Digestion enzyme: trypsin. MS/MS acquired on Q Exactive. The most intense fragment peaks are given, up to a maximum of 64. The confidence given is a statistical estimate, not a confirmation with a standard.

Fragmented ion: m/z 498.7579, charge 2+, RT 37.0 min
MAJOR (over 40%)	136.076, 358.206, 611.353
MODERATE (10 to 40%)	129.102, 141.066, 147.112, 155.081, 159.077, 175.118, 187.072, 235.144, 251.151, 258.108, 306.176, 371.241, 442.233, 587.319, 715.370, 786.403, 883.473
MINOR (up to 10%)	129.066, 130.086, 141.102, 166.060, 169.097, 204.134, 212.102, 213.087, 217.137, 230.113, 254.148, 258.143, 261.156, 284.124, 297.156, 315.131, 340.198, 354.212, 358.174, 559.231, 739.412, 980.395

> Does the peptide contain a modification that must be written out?
The answer is no.

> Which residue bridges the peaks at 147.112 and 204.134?
That is a gap of 57.022, so it matches glycine (G) (residue mass 57.021).

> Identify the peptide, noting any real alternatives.
#1 GEAGAPGVPGGK: high

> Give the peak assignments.
358.206 = y4, 611.353 = y7, 187.072 = b2, 159.077 = a2, 129.102 = y1-H2O, 306.176 = y7²⁺, 155.081 = internal PG, 147.112 = y1, 258.108 = b3, 169.097 = internal AP, 141.102 = internal AP-CO, 261.156 = y3, 739.412 = y9, 130.086 = y1-NH3, 212.102 = internal PGG, 297.156 = internal AGAP, 129.066 = internal AG, 315.131 = b4, 340.198 = y4-H2O, 204.134 = y2, 254.148 = internal PGV, 230.113 = a3

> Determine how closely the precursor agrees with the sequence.
Compared with the calculated m/z (498.7591), the error amounts to -2.4 ppm.

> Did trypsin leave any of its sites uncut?
Zero.